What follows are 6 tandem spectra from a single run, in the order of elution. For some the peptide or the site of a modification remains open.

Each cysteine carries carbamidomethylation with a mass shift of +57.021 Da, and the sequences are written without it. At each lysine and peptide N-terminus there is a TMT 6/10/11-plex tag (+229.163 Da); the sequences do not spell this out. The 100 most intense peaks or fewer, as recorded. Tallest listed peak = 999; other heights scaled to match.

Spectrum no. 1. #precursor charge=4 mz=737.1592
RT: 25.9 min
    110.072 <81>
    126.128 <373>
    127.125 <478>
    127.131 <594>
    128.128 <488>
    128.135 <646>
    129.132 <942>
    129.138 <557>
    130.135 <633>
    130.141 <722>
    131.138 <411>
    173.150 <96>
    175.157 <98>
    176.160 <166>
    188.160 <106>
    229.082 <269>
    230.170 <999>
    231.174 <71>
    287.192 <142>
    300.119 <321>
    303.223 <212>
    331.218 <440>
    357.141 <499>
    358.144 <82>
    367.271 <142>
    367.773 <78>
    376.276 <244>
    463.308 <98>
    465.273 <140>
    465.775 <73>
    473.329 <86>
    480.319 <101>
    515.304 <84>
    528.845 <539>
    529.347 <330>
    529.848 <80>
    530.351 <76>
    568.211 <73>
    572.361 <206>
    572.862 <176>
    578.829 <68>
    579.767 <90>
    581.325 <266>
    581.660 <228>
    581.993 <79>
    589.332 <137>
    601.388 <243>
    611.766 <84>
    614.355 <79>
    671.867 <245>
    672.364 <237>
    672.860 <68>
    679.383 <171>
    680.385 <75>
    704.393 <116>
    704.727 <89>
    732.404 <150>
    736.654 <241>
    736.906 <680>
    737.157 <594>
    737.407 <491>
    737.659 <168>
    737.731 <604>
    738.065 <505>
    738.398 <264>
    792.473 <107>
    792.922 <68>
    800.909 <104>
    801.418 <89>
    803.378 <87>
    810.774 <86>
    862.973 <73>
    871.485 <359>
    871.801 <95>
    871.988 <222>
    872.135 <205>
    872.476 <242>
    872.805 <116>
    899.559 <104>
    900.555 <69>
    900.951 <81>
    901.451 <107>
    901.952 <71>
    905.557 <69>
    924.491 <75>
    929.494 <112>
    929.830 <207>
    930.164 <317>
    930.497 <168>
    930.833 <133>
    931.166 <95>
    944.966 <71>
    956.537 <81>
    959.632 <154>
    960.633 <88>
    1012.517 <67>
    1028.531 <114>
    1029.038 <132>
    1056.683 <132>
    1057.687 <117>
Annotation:
376.276 y1 +K
367.271 y2 2+ +K
959.632 y4 +PE
480.319 y4 2+
1056.683 y5 +P
528.845 y5 2+
572.361 y6 2+ +S
871.801 y17 3+
331.218 b1 +T
515.304 b3 +PS
614.355 b7 2+
671.867 b8 2+ +D
800.909 b10 2+ +EE
900.951 b12 2+ +AE
303.223 a1
732.404 parent-NH3 4+
736.654 parent 4+
230.170 cleaved tag
126.128 reporter ion
127.125 reporter ion
127.131 reporter ion
128.128 reporter ion
128.135 reporter ion
129.132 reporter ion
129.138 reporter ion
130.135 reporter ion
130.141 reporter ion
131.138 reporter ion
231.174 cleaved tag 13C
367.773 y2 2+ 13C
529.347 y5 2+ 13C
529.848 y5 2+ 13C2
530.351 y5 2+ 13C3
572.862 y6 2+ 13C
672.364 b8 2+ 13C
672.860 b8 2+ 13C2
736.906 parent 4+ 13C
737.157 parent 4+ 13C2
737.407 parent 4+ 13C3
872.135 y17 3+ 13C
872.476 y17 3+ 13C2
872.805 y17 3+ 13C3
901.451 b12 2+ 13C
901.952 b12 2+ 13C2
960.633 y4 13C
1057.687 y5 13C
Proposed peptide: TPSPKEEDEEAESPPEKK with an M+2 precursor (99%)
Elemental formula: C117[13C]16H215N25[15N]4O44 | Theoretical neutral mass: 2942.5896 Da | Species: Mus musculus

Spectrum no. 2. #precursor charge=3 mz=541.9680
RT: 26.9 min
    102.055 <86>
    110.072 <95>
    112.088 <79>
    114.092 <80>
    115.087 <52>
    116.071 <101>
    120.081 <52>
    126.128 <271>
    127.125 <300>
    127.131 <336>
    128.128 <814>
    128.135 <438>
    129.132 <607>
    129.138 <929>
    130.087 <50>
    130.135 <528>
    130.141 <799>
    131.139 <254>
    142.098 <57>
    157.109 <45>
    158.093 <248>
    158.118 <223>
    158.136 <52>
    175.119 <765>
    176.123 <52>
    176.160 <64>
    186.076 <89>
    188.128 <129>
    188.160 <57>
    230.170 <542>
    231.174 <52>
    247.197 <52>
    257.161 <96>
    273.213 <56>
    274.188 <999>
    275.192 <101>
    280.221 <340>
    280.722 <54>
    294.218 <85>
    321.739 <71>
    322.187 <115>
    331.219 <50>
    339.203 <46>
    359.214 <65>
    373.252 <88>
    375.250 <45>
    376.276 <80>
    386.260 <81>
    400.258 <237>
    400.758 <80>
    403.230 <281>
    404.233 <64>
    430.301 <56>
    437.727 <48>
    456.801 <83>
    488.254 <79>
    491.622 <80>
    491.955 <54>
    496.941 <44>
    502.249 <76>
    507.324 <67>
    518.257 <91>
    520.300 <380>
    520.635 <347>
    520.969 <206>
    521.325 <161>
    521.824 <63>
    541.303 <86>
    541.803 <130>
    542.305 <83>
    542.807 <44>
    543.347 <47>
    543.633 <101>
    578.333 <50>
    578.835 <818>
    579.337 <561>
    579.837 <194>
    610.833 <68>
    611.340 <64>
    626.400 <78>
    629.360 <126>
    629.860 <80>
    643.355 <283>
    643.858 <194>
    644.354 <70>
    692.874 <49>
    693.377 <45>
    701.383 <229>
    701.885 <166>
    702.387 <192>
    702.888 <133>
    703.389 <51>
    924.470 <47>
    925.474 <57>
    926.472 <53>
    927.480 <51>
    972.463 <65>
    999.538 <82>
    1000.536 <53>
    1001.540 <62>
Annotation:
175.119 y1 +R
274.188 y2 +V
403.230 y3 +E
518.257 y4 +D
294.218 b1 2+ +K
610.833 b6 2+
157.109 y1-H2O
158.093 y1-NH3
257.161 y2-NH3
972.463 y8-CH4SO
520.300 parent-CH4SO 3+
102.055 immonium E
112.088 immonium R-NH3
230.170 cleaved tag
126.128 reporter ion
127.125 reporter ion
127.131 reporter ion
128.128 reporter ion
128.135 reporter ion
129.132 reporter ion
129.138 reporter ion
130.135 reporter ion
130.141 reporter ion
131.139 reporter ion
176.123 y1 13C
231.174 cleaved tag 13C
275.192 y2 13C
404.233 y3 13C
520.635 parent-CH4SO 3+ 13C
520.969 parent-CH4SO 3+ 13C2
611.340 b6 2+ 13C
Proposed peptide: KM[Oxidation]ELEDEVR with an M+1 precursor (99%)
Elemental formula: C63[13C]8H121N15[15N]2O23S | Theoretical neutral mass: 1621.8751 Da | Species: Mus musculus

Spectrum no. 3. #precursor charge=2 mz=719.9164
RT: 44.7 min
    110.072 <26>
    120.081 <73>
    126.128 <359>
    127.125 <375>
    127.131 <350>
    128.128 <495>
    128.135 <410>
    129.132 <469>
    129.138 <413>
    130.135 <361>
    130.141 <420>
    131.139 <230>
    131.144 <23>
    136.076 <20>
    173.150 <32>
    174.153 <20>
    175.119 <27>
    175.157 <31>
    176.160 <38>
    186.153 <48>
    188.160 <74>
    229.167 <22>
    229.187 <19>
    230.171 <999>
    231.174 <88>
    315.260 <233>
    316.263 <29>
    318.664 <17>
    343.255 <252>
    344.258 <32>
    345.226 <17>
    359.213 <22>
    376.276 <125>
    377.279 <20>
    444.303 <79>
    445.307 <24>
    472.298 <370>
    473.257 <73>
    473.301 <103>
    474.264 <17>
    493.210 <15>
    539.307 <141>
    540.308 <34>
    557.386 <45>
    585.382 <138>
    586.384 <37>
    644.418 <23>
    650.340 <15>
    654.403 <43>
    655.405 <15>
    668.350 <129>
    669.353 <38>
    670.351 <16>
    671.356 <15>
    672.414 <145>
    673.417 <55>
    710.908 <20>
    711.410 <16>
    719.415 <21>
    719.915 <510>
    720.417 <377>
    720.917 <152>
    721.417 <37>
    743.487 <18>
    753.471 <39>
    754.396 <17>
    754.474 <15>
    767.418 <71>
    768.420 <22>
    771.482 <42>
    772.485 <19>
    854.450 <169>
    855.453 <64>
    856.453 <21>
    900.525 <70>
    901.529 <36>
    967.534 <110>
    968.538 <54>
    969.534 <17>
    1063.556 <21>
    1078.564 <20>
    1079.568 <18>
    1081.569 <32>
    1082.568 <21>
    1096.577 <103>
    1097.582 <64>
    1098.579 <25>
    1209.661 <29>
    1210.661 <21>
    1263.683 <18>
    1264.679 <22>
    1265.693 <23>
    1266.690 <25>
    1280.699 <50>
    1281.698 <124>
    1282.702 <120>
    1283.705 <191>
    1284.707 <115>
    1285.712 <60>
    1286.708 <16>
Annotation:
376.276 y1 +K
539.307 y2 +M[Dioxidation]
668.350 y3 +E
767.418 y4 +V
854.450 y5 +S
967.534 y6 +L
1096.577 y7 +E
343.255 b1 +I
472.298 b2 +E
585.382 b3 +L
672.414 b4 +S
771.482 b5 +V
900.525 b6 +E
1063.556 b7 +M[Dioxidation]
650.340 y3-H2O
1078.564 y7-H2O
654.403 b4-H2O
753.471 b5-H2O
315.260 a1
444.303 a2
557.386 a3
644.418 a4
743.487 a5
710.908 parent-H2O 2+
719.915 parent 2+
230.171 cleaved tag
126.128 reporter ion
127.125 reporter ion
127.131 reporter ion
128.128 reporter ion
128.135 reporter ion
129.132 reporter ion
129.138 reporter ion
130.135 reporter ion
130.141 reporter ion
131.139 reporter ion
131.144 reporter ion
231.174 cleaved tag 13C
316.263 a1 13C
344.258 b1 13C
377.279 y1 13C
445.307 a2 13C
473.301 b2 13C
540.308 y2 13C
586.384 b3 13C
655.405 b4-H2O 13C
669.353 y3 13C
670.351 y3 13C2
673.417 b4 13C
711.410 parent-H2O 2+ 13C
720.417 parent 2+ 13C
720.917 parent 2+ 13C2
721.417 parent 2+ 13C3
754.474 b5-H2O 13C
768.420 y4 13C
772.485 b5 13C
855.453 y5 13C
856.453 y5 13C2
901.529 b6 13C
968.538 y6 13C
969.534 y6 13C2
1079.568 y7-H2O 13C
1097.582 y7 13C
1098.579 y7 13C2
Proposed peptide: IELSVEM[Dioxidation]K (90%)
Elemental formula: C57[13C]8H113N11[15N]2O20S | Theoretical neutral mass: 1437.8155 Da | Species: Mus musculus

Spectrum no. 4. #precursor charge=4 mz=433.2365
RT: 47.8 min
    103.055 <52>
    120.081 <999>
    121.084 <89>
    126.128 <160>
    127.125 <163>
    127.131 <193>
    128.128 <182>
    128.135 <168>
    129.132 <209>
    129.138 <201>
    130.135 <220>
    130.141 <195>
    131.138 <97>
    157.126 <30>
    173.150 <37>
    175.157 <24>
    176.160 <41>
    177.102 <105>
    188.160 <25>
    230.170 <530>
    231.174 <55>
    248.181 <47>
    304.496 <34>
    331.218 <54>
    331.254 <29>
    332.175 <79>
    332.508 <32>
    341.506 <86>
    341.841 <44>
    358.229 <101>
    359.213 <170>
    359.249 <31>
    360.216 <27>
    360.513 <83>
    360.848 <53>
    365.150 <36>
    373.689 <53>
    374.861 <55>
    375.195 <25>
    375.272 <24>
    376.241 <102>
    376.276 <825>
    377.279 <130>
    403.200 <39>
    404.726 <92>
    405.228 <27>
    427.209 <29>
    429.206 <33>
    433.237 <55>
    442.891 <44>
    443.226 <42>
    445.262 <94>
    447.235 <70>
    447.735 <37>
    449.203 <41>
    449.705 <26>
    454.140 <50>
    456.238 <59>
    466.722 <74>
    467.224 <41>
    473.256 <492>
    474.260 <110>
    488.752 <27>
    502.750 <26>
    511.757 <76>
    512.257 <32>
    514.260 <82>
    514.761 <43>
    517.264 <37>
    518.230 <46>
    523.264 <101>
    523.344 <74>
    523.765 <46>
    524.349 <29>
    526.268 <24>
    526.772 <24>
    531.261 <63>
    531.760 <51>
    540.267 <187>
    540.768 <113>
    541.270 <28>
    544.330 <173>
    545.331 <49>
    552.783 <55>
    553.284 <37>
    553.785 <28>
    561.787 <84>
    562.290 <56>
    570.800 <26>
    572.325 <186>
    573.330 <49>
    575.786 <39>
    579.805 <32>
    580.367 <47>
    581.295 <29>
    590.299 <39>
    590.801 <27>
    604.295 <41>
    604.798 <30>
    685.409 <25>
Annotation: nothing assigned
Proposed peptide: unknown

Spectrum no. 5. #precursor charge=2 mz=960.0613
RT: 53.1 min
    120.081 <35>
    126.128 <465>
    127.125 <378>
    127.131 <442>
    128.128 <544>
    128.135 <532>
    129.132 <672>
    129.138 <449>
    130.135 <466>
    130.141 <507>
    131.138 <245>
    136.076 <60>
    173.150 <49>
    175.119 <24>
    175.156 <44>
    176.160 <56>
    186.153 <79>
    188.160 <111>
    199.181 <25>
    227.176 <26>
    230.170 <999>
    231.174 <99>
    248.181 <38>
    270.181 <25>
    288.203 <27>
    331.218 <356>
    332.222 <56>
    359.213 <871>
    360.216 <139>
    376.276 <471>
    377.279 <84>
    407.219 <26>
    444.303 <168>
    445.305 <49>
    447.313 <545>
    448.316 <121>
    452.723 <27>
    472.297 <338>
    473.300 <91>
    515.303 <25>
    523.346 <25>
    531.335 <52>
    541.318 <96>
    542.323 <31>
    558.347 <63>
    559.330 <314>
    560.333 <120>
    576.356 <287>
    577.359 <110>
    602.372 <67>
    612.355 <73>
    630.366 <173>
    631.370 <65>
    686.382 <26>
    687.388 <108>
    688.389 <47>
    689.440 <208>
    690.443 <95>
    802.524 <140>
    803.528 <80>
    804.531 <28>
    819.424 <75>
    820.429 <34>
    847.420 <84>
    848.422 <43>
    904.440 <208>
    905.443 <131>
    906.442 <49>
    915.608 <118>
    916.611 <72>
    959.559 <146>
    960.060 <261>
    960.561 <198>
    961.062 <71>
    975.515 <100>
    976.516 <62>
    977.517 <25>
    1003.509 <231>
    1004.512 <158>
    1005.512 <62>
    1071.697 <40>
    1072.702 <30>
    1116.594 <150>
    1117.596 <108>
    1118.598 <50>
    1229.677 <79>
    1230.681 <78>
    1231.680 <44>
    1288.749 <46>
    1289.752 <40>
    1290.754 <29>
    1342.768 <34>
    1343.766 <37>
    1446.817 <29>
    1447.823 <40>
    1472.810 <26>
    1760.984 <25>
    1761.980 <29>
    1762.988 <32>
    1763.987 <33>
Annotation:
376.276 y1 +K
447.313 y2 +A
576.356 y3 +E
689.440 y4 +I
802.524 y5 +L
915.608 y6 +L
1071.697 y8 +GV
1288.749 y10 +GC
1446.817 y12 +SA
359.213 b1 +E
472.297 b2 +I
559.330 b3 +S
630.366 b4 +A
687.388 b5 +G
847.420 b6 +C
904.440 b7 +G
1003.509 b8 +V
1116.594 b9 +L
1229.677 b10 +L
1342.768 b11 +I
558.347 y3-H2O
541.318 b3-H2O
612.355 b4-H2O
331.218 a1
444.303 a2
531.335 a3
602.372 a4
819.424 a6
975.515 a8
959.559 parent 2+
199.181 internal LL-CO
227.176 internal LL
270.181 internal GVL
230.170 cleaved tag
126.128 reporter ion
127.125 reporter ion
127.131 reporter ion
128.128 reporter ion
128.135 reporter ion
129.132 reporter ion
129.138 reporter ion
130.135 reporter ion
130.141 reporter ion
131.138 reporter ion
231.174 cleaved tag 13C
332.222 a1 13C
360.216 b1 13C
377.279 y1 13C
445.305 a2 13C
448.316 y2 13C
473.300 b2 13C
542.323 b3-H2O 13C
560.333 b3 13C
577.359 y3 13C
631.370 b4 13C
688.389 b5 13C
690.443 y4 13C
803.528 y5 13C
804.531 y5 13C2
820.429 a6 13C
848.422 b6 13C
905.443 b7 13C
906.442 b7 13C2
916.611 y6 13C
960.060 parent 2+ 13C
960.561 parent 2+ 13C2
961.062 parent 2+ 13C3
976.516 a8 13C
977.517 a8 13C2
1004.512 b8 13C
1005.512 b8 13C2
1072.702 y8 13C
1117.596 b9 13C
1118.598 b9 13C2
1230.681 b10 13C
1231.680 b10 13C2
1289.752 y10 13C
1290.754 y10 13C2
1343.766 b11 13C
1447.823 y12 13C
Proposed peptide: EISAGCGVLLIEAK with an M+1 precursor (99%)
Elemental formula: C79[13C]8H150N18[15N]2O25S | Theoretical neutral mass: 1917.1011 Da | Species: Mus musculus

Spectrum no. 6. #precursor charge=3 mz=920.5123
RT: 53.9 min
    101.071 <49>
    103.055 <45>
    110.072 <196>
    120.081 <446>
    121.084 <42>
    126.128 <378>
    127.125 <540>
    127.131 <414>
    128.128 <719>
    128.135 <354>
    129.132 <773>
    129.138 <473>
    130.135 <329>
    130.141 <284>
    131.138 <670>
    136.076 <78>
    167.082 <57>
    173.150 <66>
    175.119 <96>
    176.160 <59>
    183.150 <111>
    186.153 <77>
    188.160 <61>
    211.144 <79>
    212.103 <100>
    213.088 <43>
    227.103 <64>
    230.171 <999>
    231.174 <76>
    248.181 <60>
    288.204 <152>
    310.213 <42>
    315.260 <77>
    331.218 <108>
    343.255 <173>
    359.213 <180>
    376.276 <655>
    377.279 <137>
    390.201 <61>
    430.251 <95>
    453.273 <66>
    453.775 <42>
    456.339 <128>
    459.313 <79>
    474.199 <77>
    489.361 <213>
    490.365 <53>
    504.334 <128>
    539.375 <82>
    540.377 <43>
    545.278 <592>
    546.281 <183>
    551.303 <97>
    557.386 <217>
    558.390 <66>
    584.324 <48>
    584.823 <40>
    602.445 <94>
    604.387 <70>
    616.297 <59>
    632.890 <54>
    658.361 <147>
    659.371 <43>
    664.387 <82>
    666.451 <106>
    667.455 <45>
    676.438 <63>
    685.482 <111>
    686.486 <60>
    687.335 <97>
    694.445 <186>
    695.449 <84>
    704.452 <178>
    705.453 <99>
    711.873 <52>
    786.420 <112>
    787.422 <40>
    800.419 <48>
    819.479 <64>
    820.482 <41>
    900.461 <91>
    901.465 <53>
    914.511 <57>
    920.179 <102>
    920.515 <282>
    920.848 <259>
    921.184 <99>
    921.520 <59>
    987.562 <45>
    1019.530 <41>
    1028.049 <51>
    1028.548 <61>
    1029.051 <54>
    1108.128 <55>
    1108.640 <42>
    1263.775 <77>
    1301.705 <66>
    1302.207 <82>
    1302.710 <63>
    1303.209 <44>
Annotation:
376.276 y1 +K
504.334 y2 +Q
704.452 y4 +SI
819.479 y5 +D
1263.775 y7 +SK
359.213 b1 +E
430.251 b2 +A
545.278 b3 +D
658.361 b4 +I
786.420 b5 +Q
900.461 b6 +N
1028.049 b14 2+
1019.530 b14-NH3 2+
331.218 a1
914.511 parent-NH3 3+
920.179 parent 3+
705.453 internal FISK
101.071 immonium Q
120.081 immonium F
230.171 cleaved tag
126.128 reporter ion
127.125 reporter ion
127.131 reporter ion
128.128 reporter ion
128.135 reporter ion
129.132 reporter ion
129.138 reporter ion
130.135 reporter ion
130.141 reporter ion
131.138 reporter ion
121.084 immonium F 13C
231.174 cleaved tag 13C
377.279 y1 13C
546.281 b3 13C
659.371 b4 13C
787.422 b5 13C
820.482 y5 13C
901.465 b6 13C
920.515 parent 3+ 13C
920.848 parent 3+ 13C2
921.184 parent 3+ 13C3
1028.548 b14 2+ 13C
1029.051 b14 2+ 13C2
Proposed peptide: EADIQNFTSFISKDSIQK with an M+1 precursor (99%)
Elemental formula: C115[13C]12H203N26[15N]3O38 | Theoretical neutral mass: 2757.5157 Da | Species: Mus musculus

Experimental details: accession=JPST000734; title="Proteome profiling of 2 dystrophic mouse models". The sample analysed here came from Mus musculus. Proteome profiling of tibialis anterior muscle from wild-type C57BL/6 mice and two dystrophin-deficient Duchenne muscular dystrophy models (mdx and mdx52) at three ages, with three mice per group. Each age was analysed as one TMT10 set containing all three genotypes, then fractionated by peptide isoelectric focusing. Sample details: strain: C57BL/6 background; material: tibialis anterior muscle; health: mixed: healthy and Duchenne muscular dystrophy models; multiplexed genotypes: wild type, mdx, mdx52 (3 mice each); fraction: IEF fraction 47. Protease: trypsin. The peptide ions were fragmented by HCD; the mass spectrometer was Q Exactive.